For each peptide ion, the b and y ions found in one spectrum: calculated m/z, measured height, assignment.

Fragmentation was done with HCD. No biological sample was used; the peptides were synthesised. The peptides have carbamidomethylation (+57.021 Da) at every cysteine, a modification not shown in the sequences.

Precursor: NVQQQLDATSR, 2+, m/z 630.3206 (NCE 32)
175.119|13.3% "y1";
214.119|68.4% "b2";
262.151|21.4% "y2";
342.177|40.8% "b3";
363.199|30.6% "y3";
395.706|2.0% "y7(2+)";
434.236|92.9% "y4";
459.736|2.0% "y8(2+)";
470.236|10.2% "b4";
523.765|6.1% "y9(2+)";
549.263|95.9% "y5";
598.294|5.1% "b5";
662.347|87.7% "y6";
711.378|2.0% "b6";
790.405|91.8% "y7";
918.464|100.0% "y8";
1046.522|94.9% "y9"

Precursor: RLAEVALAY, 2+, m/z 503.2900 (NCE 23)
182.081|64.0% "y1";
253.118|51.0% "y2";
320.692|16.0% "b6(2+)";
366.202|5.0% "y3";
377.235|48.0% "b7(2+)";
412.753|27.0% "b8(2+)";
437.239|1.0% "y4";
470.272|1.0% "b4";
569.341|7.0% "b5";
640.378|54.0% "b6";
753.462|100.0% "b7";
824.499|77.0% "b8"

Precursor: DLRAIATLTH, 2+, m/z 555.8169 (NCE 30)
156.077|100.0% "y1";
257.124|38.2% "y2";
370.208|5.5% "y3";
371.216|1.8% "b7(2+)";
441.761|1.8% "y8(2+)";
471.256|3.6% "y4";
478.282|3.6% "b9(2+)";
498.303|58.2% "y9(2+)";
542.293|3.6% "y5";
569.341|3.6% "b5";
640.378|5.5% "b6";
726.414|1.8% "y7";
741.425|12.7% "b7";
854.509|30.9% "b8";
955.557|52.7% "b9"

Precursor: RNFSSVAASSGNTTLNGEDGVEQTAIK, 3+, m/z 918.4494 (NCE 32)
147.113|33.3% "y1";
260.197|18.8% "y2";
271.151|4.3% "b2";
331.234|13.0% "y3";
381.698|17.4% "b7(2+)";
417.217|13.0% "b8(2+)";
418.220|7.2% "b3";
432.282|31.9% "y4";
505.252|11.6% "b4";
560.340|24.6% "y5";
592.284|20.3% "b5";
640.305|27.5% "b13(2+)";
689.383|39.1% "y6";
691.352|69.6% "b6";
762.389|78.3% "b7";
788.451|4.3% "y7";
804.392|4.3% "b16(2+)";
832.903|4.3% "b17(2+)";
833.426|100.0% "b8";
845.473|44.9% "y8";
920.458|40.6% "b9";
960.500|43.5% "y9";
983.448|4.3% "b20(2+)";
1007.490|33.3% "b10";
1064.512|30.4% "b11";
1081.532|7.2% "y22(2+)";
1089.542|14.5% "y10";
1146.564|52.2% "y11";
1178.555|36.2% "b12";
1260.607|58.0% "y12";
1279.603|11.6% "b13";
1373.691|17.4% "y13";
1380.650|11.6% "b14";
1474.738|13.0% "y14";
1493.734|8.7% "b15"

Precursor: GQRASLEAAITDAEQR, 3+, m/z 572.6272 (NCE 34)
175.119|8.0% "y1";
186.087|1.0% "b2";
303.178|19.0% "y2";
342.188|2.0% "b3";
360.170|2.0% "y6(2+)";
371.696|3.0% "b7(2+)";
407.214|12.0% "b8(2+)";
413.226|3.0% "b4";
432.220|7.0% "y3";
442.733|6.0% "b9(2+)";
500.258|4.0% "b5";
503.257|46.0% "y4";
549.799|3.0% "b11(2+)";
613.342|8.0% "b6";
618.284|42.0% "y5";
719.332|100.0% "y6";
742.384|29.0% "b7";
771.381|2.0% "b15(2+)";
813.421|32.0% "b8";
832.416|28.0% "y7";
884.458|65.0% "b9";
903.453|11.0% "y8";
974.490|5.0% "y9";
997.543|5.0% "b10"

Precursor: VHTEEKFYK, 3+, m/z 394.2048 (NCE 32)
147.113|79.0% "y1";
229.126|4.0% "y3(2+)";
237.135|100.0% "b2";
293.173|4.0% "y4(2+)";
310.176|76.0% "y2";
338.182|20.0% "b3";
357.695|8.0% "y5(2+)";
422.216|11.0% "y6(2+)";
436.219|4.0% "b7(2+)";
457.245|71.0% "y3";
467.225|15.0% "b4";
472.740|17.0% "y7(2+)";
541.269|27.0% "y8(2+)";
585.340|18.0% "y4";
596.267|9.0% "b5";
714.382|20.0% "y5";
724.362|4.0% "b6";
843.425|14.0% "y6";
944.472|13.0% "y7"

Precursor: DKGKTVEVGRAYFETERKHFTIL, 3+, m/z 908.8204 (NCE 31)
244.129|41.5% "b2";
245.186|14.6% "y2";
301.151|17.1% "b3";
429.246|37.8% "b4";
493.302|4.9% "y4";
530.293|12.2% "b5";
572.827|6.1% "y9(2+)";
629.362|6.1% "b6";
630.361|13.4% "y5";
652.852|4.9% "b12(2+)";
790.907|6.1% "b14(2+)";
914.557|8.5% "y7";
934.494|14.6% "y15(2+)";
984.003|35.4% "b17(2+)";
1048.050|15.9% "b18(2+)";
1048.550|48.8% "y17(2+)";
1098.084|35.4% "y18(2+)";
1116.580|7.3% "b19(2+)";
1148.608|100.0% "y19(2+)";
1212.655|13.4% "y20(2+)";
1241.166|73.2% "y21(2+)"

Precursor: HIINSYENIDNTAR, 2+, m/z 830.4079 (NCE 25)
251.150|66.7% "b2";
364.234|20.0% "b3";
461.247|13.3% "y4";
803.401|6.7% "y7";
932.443|6.7% "y8";
1095.506|13.3% "y9";
1182.539|13.3% "y10";
1296.582|40.0% "y11";
1409.666|100.0% "y12";
1522.750|13.3% "y13"

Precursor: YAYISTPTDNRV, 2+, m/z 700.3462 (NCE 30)
235.108|41.0% "b2";
351.182|4.0% "y6(2+)";
388.230|16.0% "y3";
398.171|54.0% "b3";
401.706|2.0% "y7(2+)";
503.257|2.0% "y4";
511.255|4.0% "b4";
598.287|2.0% "b5";
604.305|3.0% "y5";
701.358|65.0% "y6";
802.405|26.0% "y7";
889.437|100.0% "y8";
1002.521|30.0% "y9";
1165.585|14.0% "y10";
1236.622|3.0% "y11"

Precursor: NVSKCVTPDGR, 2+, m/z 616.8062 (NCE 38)
175.119|9.0% "y1";
214.119|26.0% "b2";
232.140|100.0% "y2";
301.151|7.0% "b3";
347.167|13.0% "y3";
444.220|31.0% "y4";
466.735|9.0% "y8(2+)";
501.240|6.0% "b9(2+)";
510.251|8.0% "y9(2+)";
545.268|22.0% "y5";
589.276|6.0% "b5";
644.336|33.0% "y6";
688.345|2.0% "b6";
789.392|1.0% "b7";
804.367|75.0% "y7";
932.462|20.0% "y8";
1001.472|5.0% "b9";
1019.494|47.0% "y9"

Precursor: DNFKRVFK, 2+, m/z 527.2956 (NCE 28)
147.113|42.0% "y1";
230.077|54.0% "b2";
294.181|16.0% "y2";
377.146|7.0% "b3";
412.761|29.0% "y6(2+)";
454.243|17.0% "b7(2+)";
469.782|100.0% "y7(2+)";
549.351|27.0% "y4";
661.342|11.0% "b5";
677.446|44.0% "y5";
760.410|16.0% "b6";
824.514|44.0% "y6";
907.478|38.0% "b7"

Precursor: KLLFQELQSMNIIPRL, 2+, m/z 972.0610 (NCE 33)
242.186|12.0% "b2";
288.203|5.0% "y2";
355.270|29.0% "b3";
385.256|100.0% "y3";
498.340|40.0% "y4";
502.339|18.0% "b4";
611.424|8.0% "y5";
630.397|11.0% "b5";
725.467|14.0% "y6";
759.440|13.0% "b6";
856.507|13.0% "y7";
872.524|12.0% "b7";
906.514|3.0% "b15(2+)";
943.539|43.0% "y8";
1000.583|8.0% "b8";
1071.598|38.0% "y9";
1087.615|3.0% "b9";
1184.682|30.0% "y10";
1218.655|2.0% "b10";
1313.725|27.0% "y11";
1332.698|2.0% "b11";
1441.783|19.0% "y12";
1445.782|3.0% "b12";
1558.866|2.0% "b13";
1588.852|9.0% "y13";
1701.936|2.0% "y14"